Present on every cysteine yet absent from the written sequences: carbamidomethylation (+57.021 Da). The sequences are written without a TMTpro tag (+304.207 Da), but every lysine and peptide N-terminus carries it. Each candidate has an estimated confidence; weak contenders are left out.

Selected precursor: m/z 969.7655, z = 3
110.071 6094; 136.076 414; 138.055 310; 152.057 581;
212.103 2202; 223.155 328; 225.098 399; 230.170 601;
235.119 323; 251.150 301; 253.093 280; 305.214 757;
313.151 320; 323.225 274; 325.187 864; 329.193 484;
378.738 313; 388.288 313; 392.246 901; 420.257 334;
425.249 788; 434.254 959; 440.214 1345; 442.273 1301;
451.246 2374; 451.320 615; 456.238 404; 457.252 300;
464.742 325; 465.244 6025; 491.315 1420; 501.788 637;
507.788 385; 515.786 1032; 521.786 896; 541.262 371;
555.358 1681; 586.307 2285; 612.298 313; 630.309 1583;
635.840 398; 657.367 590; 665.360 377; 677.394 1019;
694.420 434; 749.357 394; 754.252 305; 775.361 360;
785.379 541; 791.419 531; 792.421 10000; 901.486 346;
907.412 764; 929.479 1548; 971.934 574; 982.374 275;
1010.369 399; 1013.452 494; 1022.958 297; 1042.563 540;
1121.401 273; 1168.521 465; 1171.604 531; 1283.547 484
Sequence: HLPSQYLADVDT(+79.97)S(+79.97)DEDSIQGPR
Confidence: strong, 85%
Other contenders: none
Elemental formula: C111[13C]7H186N30[15N]2O49P2
Mass error: +1.7 ppm
Intensity explained: 24%
Bond coverage: 8 of 21
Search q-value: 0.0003
Source protein: Melanophilin (Mlph, Q91V27)
Measured neutral mass: 2906.275 Da
Identified fragments: 110.071 imm H | 136.076 imm Y | 305.214 tag ion | 313.151 int(PSQ) | 329.193 y3 | 425.249 b5-H2O++ | 434.254 b5++ | 442.273 b1 | 457.252 y4 | 515.786 b6++ | 555.358 b2 | 657.367 y6 | 665.360 b9++

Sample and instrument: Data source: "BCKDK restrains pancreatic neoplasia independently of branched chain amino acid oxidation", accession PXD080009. Sample organism: Mus musculus. Sample conditions: material: pancreas tissue; extract: phosphopeptide enrichment (Fe-NTA). The digest was prepared with trypsin. Peptides were fragmented with HCD and the spectra were recorded on Orbitrap Fusion Lumos.